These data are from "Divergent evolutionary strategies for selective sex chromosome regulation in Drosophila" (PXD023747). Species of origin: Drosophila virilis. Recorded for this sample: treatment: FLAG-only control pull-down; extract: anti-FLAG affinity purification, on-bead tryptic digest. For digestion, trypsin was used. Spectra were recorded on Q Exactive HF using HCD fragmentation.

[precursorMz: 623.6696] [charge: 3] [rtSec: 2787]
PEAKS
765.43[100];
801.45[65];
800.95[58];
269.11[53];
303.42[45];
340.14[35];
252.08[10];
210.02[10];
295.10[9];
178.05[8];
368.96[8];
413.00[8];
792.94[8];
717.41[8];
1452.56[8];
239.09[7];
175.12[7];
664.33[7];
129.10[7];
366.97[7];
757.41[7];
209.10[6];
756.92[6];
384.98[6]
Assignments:
y14^2 765.43
y15^2 isotope 801.45
y15^2 800.95
b2 269.11
b3 340.14
y1 175.12
y14-NH3^2 isotope 757.41
int(HA) 209.10
y14-NH3^2 756.92
Match: MHAPGKGISQSALPYRR, uncertain
Neutral mass: 1867.987 Da